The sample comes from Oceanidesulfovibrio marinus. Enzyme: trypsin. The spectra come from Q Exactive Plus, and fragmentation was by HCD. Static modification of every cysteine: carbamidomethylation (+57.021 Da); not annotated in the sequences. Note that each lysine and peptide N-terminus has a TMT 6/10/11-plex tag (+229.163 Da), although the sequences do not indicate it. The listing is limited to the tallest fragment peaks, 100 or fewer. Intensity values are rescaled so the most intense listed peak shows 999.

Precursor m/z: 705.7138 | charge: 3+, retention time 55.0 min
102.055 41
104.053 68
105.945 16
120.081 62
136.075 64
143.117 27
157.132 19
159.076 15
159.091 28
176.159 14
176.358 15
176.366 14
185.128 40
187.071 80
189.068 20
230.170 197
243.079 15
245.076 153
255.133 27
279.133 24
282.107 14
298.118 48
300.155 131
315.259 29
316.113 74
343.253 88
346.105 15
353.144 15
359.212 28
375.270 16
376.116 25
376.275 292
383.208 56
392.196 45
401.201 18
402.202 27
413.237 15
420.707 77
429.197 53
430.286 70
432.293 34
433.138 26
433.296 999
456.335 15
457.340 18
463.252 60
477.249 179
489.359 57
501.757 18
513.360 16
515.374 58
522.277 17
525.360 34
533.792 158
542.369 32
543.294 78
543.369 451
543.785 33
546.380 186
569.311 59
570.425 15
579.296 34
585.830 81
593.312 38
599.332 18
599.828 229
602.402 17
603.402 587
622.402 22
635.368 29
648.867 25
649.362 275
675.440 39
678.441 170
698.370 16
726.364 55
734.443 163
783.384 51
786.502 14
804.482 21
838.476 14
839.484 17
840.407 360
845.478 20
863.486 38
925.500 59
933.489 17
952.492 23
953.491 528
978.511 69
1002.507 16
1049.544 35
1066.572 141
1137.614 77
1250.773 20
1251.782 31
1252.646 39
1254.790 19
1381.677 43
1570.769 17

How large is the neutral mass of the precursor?
Take the m/z, subtract 1.00728, multiply what remains by 3, and you get 2114.120 Da.

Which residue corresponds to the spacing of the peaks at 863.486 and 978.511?
The match is aspartate (D): gap 115.025, residue mass 115.027.

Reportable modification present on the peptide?
No.

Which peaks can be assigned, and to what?
y1 (376.275) | y2 (433.296) | y3 (546.380) | y4 (603.402) | y5 (734.443) | y6 (863.486) | y7 (978.511) | y8 (1049.544) | b1 (359.212) | b2 (522.277) | b3 (579.296) | b4 (726.364) | b5 (783.384) | b6 (840.407) | b7 (953.491) | b8 (1066.572) | b9 (1137.614) | b10 (1252.646) | b11 (1381.677) | y6-H2O (845.478) | a4 (698.370) | a7 (925.500) | internal LA-CO (157.132) | internal AD-CO (159.076) | internal LA (185.128) | internal AD (187.071) | internal MG (189.068) | internal DE (245.076) | internal LAD (300.155) | internal ADE (316.113) | internal DEM (376.116) | internal ILAD (413.237) | internal LADE (429.197) | internal DEMG (433.138) | immonium E (102.055) | immonium M (104.053) | immonium F (120.081) | immonium Y (136.075) | cleaved tag (230.170)

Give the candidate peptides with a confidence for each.
  EYGFGGILADEMGLGK [0.99]

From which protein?
ATP-dependent helicase (DQK91_13335, A0A6P1ZEV6), residues 623 to 638.

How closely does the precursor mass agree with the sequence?
m/z (calc) = 705.7114; error = +3.4 ppm.